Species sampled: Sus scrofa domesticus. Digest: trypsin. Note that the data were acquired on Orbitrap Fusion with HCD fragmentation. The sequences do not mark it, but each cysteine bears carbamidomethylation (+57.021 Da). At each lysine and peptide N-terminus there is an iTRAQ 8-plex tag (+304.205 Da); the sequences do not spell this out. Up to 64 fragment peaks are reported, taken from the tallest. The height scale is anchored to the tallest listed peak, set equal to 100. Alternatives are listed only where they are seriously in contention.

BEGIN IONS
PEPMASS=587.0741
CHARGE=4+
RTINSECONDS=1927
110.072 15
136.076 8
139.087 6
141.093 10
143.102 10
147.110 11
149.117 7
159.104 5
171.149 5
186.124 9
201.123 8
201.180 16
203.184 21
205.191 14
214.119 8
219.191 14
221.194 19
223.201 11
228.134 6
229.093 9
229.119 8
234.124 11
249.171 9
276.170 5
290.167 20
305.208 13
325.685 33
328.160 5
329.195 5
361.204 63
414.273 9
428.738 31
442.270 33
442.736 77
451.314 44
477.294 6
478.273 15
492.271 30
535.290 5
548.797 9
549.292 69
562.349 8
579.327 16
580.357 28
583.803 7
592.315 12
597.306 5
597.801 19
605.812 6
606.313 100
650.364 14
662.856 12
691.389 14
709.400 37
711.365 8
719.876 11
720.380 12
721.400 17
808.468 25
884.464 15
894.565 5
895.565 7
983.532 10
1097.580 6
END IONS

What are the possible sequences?
HHAAYVNNLNVVEEK, firm

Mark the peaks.
Imm-H	110.072
Imm-Y	136.076
internal VN-CO	186.124
internal VE-CO	201.123
internal VN	214.119
internal NL	228.134
internal NN	229.093
internal VE	229.119
b2^2	290.167
b3^2	325.685
internal VNN	328.160
b4^2	361.204
a1	414.273
b1	442.270
b5^2	442.736
y1	451.314
b6^2	492.271
b7^2	549.292
y2-H2O	562.349
b2	579.327
y2	580.357
b8-H2O^2	597.306
b8-NH3^2	597.801
b8^2	606.313
b3	650.364
b9^2	662.856
y3-H2O	691.389
y3	709.400
b10-NH3^2	711.365
b10^2	719.876
b10^2 isotope	720.380
b4	721.400
y4	808.468
b5	884.464
b6	983.532
b7	1097.580

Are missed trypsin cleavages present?
No site was missed.

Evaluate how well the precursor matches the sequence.
The deviation from the calculated m/z of 587.0760 is -3.2 ppm.